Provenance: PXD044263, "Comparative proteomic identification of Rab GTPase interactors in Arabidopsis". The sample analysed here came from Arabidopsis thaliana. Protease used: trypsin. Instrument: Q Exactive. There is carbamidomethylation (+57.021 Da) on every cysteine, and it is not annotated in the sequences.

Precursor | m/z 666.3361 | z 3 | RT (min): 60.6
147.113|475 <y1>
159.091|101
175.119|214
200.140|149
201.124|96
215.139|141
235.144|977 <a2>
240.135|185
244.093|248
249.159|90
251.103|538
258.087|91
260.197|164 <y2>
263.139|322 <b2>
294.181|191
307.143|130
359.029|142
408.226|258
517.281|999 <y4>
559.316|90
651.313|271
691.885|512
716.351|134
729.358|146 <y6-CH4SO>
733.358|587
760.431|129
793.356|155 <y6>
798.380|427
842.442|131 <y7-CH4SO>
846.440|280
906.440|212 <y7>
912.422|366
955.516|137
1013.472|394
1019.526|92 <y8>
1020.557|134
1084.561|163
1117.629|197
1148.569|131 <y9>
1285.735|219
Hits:
1. VYLTDEKELIM[Oxidation]EPCLK	99%
Chemical formula: C88H145N19O29S2; Calculated monoisotopic mass: 1995.9897 Da; Bond coverage: 8 of 15; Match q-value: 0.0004; Residues the ladder does not order: V1-Y2, L3-K7, M11-E12, P13-C14